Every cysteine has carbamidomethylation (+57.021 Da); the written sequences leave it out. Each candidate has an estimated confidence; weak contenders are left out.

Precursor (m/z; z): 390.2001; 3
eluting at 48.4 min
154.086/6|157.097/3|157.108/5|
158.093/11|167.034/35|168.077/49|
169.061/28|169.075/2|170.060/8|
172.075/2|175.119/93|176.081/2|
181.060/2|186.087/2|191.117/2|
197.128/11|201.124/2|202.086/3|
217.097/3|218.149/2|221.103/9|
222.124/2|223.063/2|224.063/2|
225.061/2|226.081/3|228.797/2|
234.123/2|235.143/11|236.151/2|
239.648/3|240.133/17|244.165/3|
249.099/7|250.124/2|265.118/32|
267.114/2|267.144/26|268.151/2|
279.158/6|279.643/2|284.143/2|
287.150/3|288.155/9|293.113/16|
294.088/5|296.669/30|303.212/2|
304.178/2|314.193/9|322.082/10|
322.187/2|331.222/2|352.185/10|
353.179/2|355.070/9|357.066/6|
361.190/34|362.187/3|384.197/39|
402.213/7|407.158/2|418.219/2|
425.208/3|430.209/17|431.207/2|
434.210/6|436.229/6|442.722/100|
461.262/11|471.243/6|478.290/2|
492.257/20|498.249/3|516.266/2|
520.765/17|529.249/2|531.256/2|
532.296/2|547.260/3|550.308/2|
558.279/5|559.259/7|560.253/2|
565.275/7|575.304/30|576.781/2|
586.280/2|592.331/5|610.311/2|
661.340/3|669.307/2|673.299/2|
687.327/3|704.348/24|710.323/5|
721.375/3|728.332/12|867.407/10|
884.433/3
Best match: QGVYENFRR (99%)
Chemical formula: C51H77N17O15
Theoretical neutral mass: 1167.5785 Da
Backbone bonds with an ion: 8 of 8
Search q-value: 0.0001
Source protein: Rho guanine nucleotide exchange factor TIAM1 (Tiam1, Q60610)
Position in protein: 381-389
Observed mass: 1167.578 Da
Residues the ladder does not order: none
Identified fragments: int. GV (157.097), y1-H2O (157.108), a2 (158.093), b2-H2O (168.077), b2-NH3 (169.061), y1 (175.119), b2 (186.087), y3(2+) (239.648), int. YE-CO (265.118), b3-H2O (267.144), y4-NH3(2+) (288.155), int. YE (293.113), y4(2+) (296.669), int. FR (304.178), y2-NH3 (314.193), y2 (331.222), y5-H2O(2+) (352.185), y5(2+) (361.190), parent-H2O(3+) (384.197), int. YEN (407.158), int. NFR (418.219), b4-H2O (430.209), y6-NH3(2+) (434.210), y6(2+) (442.722), y3-NH3 (461.262), y3 (478.290), y7(2+) (492.257), y8(2+) (520.765), int. ENFR (547.260), y4-NH3 (575.304), y4 (592.331), b6-H2O (673.299), y5-NH3 (704.348), y5 (721.375), y6-NH3 (867.407), y6 (884.433)

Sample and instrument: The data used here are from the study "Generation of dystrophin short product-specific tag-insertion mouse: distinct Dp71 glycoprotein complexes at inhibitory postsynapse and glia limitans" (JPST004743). Derived from Mus musculus. The digest was prepared with trypsin. The peptide ions were fragmented by HCD; the mass spectrometer was Q Exactive.